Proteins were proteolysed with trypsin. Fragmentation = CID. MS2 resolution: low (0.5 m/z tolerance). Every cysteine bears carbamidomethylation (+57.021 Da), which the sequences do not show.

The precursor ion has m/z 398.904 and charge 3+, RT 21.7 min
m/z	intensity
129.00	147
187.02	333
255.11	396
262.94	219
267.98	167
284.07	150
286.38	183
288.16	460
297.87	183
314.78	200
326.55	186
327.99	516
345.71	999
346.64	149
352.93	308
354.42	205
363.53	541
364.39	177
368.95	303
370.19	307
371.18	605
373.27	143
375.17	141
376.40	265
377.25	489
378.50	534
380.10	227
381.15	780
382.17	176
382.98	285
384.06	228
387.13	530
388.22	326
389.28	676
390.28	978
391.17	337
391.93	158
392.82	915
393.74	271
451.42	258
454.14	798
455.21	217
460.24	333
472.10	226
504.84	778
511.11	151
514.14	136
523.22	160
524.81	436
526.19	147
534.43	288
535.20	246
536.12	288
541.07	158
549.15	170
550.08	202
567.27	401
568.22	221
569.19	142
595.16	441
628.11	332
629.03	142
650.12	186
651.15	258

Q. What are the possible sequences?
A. RLLALSQEHK [98%]

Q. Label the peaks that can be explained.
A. 392.82 precursor-H2O^3, 454.14 b4, 371.18 y6^2, 327.99 b6^2, 524.81 b9^2, 567.27 b5, 628.11 y5, 455.21 b4 M+1, 314.78 y5^2, 541.07 y4, 284.07 y2 or b5^2, 129.00 a1 or y1-H2O, 629.03 y5 M+1

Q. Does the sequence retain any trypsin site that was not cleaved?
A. The missed-cleavage count is 1, with no cut after R1.

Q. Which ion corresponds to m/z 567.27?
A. The signal at m/z 567.27 corresponds to b5, namely the first 5 residues (RLLAL), charge 1+.

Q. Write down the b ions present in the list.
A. b4, b5, b6 and b9.